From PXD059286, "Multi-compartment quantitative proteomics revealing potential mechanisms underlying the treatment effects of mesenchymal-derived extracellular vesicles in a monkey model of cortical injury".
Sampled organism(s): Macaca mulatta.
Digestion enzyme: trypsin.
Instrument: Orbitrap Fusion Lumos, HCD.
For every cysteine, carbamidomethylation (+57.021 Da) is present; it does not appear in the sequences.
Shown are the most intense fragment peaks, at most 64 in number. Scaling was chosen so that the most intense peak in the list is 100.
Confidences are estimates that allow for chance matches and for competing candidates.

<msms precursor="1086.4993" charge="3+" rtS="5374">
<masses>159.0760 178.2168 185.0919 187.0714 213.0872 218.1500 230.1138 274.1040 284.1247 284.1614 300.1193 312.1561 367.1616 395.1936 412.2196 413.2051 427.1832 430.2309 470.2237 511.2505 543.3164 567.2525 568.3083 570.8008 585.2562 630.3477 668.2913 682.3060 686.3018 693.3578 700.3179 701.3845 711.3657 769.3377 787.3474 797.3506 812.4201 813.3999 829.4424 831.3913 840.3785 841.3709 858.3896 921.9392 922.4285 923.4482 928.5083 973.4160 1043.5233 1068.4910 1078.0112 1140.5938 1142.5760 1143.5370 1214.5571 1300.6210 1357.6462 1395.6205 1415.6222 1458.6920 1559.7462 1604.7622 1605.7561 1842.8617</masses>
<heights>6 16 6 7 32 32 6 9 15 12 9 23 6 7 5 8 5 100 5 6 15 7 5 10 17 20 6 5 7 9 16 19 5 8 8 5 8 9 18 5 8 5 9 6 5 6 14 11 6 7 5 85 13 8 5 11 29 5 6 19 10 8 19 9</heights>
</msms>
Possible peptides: {"DASPDVTTADIGANSPDATTGCPDVQASLPDAK": 0.99}
Chemical formula: C133H213N37O56S
Explained intensity: 75%
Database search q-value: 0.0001
Residues whose order the peaks leave open: D1-A2, P4-V6, I11-A13, N14-S15, P16-A18, P23-D24, P30-D31, A32-K33
Fragment annotation:
mz,ion
159.0760,a2
185.0919,int(SP)
187.0714,b2
213.0872,int(PD)
218.1500,y2
274.1040,b3
284.1247,int(PDA)
300.1193,int(SPD)
312.1561,int(PDV)
412.2196,y4-H2O
413.2051,y4-NH3
430.2309,y4
511.2505,int(PDVQA)
543.3164,y5
570.8008,y11^2
585.2562,b6
630.3477,y6
668.2913,b7-H2O
686.3018,b7
701.3845,y7
769.3377,b8-H2O
787.3474,b8
812.4201,y8-NH3
829.4424,y8
840.3785,b9-H2O
858.3896,b9
921.9392,y18^2
928.5083,y9
973.4160,b10
1068.4910,b11-H2O
1140.5938,y11
1214.5571,b13
1300.6210,y12
1357.6462,y13
1415.6222,b15
1458.6920,y14
1559.7462,y15
1842.8617,y18